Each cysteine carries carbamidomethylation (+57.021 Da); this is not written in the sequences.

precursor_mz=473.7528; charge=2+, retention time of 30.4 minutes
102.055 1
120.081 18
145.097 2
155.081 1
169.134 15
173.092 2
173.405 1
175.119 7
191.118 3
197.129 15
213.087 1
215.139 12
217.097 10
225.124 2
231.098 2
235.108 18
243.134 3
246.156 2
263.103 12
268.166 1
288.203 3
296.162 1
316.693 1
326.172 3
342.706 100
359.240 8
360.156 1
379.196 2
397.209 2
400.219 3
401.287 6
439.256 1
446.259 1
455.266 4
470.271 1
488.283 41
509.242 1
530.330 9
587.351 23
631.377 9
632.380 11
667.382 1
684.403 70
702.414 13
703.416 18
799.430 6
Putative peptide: FDPVELAR
Conf.: 99%
Mods: none; Calculated monoisotopic mass: 945.4920 Da; Error: -1.0 ppm; Matched intensity: 74%; Cleavages seen: 7 of 7; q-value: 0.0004; Protein match: Heat-inducible transcription repressor HrcA (hrcA, A0A0D8FRV1); Position in protein: 85-92; Observed mass: 945.491 Da; Residues whose order the peaks leave open: none
Fragment annotation:
102.055 1 E immonium
120.081 18 F immonium
145.097 2 none
155.081 1 none
169.134 15 internal PV-CO
173.092 2 none
173.405 1 none
175.119 7 y1+
191.118 3 none
197.129 15 internal PV
213.087 1 internal DP
215.139 12 none
217.097 10 none
225.124 2 none
231.098 2 none
235.108 18 a2+
243.134 3 none
246.156 2 y2+
263.103 12 b2+
268.166 1 none
288.203 3 none
296.162 1 none
316.693 1 none
326.172 3 internal PVE
342.706 100 y6++
359.240 8 y3+
360.156 1 b3+
379.196 2 none
397.209 2 none
400.219 3 y7++
401.287 6 none
439.256 1 internal PVEL
446.259 1 none
455.266 4 none
470.271 1 y4-H2O+
488.283 41 y4+
509.242 1 none
530.330 9 none
587.351 23 y5+
631.377 9 none
632.380 11 none
667.382 1 y6-NH3+
684.403 70 y6+
702.414 13 none
703.416 18 none
799.430 6 y7+
Probable second peptide in the scan: ELATELLR/2 at m/z 472.77, with b2+ 243.13, y2+ 288.20, y3+ 401.29, y4+ 530.33, y5+ 631.38, y6+ 702.41

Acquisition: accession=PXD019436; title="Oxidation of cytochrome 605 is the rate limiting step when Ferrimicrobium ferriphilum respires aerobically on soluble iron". The material is from Ferrimicrobium acidiphilum DSM 19497. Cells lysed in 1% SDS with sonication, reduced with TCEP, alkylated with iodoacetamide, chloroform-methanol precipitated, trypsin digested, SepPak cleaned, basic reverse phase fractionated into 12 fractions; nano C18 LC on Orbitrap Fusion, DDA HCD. Sample details: strain: DSM 19497; material: cells. The protein sample was treated with trypsin for digestion. Note that the data were acquired on Orbitrap Fusion with HCD fragmentation.